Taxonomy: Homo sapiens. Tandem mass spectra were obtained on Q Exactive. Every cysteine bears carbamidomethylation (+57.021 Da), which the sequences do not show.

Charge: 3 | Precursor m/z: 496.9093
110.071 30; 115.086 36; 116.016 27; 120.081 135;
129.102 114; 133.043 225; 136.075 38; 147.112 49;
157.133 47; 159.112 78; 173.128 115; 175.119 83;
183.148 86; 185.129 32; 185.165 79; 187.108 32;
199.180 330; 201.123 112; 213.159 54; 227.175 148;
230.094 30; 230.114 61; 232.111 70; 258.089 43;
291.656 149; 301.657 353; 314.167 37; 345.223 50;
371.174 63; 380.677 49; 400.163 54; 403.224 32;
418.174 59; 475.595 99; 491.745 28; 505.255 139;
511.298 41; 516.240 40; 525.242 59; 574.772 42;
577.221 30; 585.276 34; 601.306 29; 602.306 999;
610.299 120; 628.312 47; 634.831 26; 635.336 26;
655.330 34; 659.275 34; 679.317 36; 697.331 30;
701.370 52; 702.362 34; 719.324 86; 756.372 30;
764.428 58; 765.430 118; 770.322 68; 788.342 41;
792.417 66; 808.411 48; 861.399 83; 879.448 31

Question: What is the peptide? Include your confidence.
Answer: EKCPICVPCGLR
Confidence: 99%

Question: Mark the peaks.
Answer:
* 175.119 = y1
* 345.223 = y3
* 505.255 = y4
* 602.306 = y5
* 301.657 = y5++
* 701.370 = y6
* 861.399 = y7
* 418.174 = b3
* 628.312 = b5
* 788.342 = b6
* 585.276 = y5-NH3
* 400.163 = b3-H2O
* 610.299 = b5-H2O
* 770.322 = b6-H2O
* 371.174 = int. CPI
* 133.043 = imm(C(cam))
* 702.362 = y6 isotope

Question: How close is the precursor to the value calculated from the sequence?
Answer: With a calculated m/z of 496.9088, the error comes to +0.9 ppm.

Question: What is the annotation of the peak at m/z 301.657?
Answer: The peak at m/z 301.657 is y5++: the last 5 residues (PCGLR), charge 2+.

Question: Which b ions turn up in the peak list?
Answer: b3, b5 and b6.

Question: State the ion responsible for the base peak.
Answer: The annotation at m/z 602.306 is y5, which stands for the last 5 residues (PCGLR), charge 1+.